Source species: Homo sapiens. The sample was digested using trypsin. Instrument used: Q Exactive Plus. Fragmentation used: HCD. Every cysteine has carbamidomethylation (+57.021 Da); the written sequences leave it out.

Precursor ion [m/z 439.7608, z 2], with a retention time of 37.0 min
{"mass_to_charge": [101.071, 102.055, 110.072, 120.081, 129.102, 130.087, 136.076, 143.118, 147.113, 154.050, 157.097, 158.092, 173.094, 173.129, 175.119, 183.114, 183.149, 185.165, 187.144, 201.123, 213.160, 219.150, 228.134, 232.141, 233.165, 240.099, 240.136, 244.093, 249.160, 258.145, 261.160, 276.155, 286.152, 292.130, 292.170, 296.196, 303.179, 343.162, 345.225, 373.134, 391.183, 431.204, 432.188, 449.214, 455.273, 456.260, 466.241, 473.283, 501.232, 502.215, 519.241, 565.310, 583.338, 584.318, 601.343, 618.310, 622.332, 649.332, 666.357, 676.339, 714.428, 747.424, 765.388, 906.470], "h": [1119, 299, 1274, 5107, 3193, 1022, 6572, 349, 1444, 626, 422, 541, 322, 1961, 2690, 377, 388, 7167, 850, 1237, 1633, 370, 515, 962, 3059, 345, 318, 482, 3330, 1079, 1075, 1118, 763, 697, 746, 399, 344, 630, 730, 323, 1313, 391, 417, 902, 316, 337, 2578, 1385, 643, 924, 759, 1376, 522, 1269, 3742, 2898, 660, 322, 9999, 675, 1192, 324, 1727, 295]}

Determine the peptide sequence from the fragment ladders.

The 2+ precursor at m/z 439.7608 corresponds to a neutral mass of 877.507 Da.

Here is the y series, read from the C-terminus and starting from water plus a proton (19.018):
y1 175.119: +156.101 = R
y2 303.179: +128.060 = Q
y3 466.241: +163.062 = Y
y4 565.310: +99.069 = V
y5 666.357: +101.047 = T
Intact peptide (MH+) less the final y ion: 212.16 = a gap that fits L/I + V (order open)

Sequence with mass gaps: [212.16 Da]TVYQR.

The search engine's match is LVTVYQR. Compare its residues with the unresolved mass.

212.16: LV, 212.152 by calculation
Calculated mass 877.502 Da; observed 877.507 Da.

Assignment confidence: 99%
Marked peaks: {"101.07": "imm Q", "136.08": "imm Y", "158.09": "y1-NH3", "175.12": "y1", "185.17": "a2", "213.16": "b2", "286.15": "y2-NH3", "296.20": "b3-H2O", "303.18": "y2", "449.21": "y3-NH3", "466.24": "y3", "565.31": "y4", "649.33": "y5-NH3", "666.36": "y5"}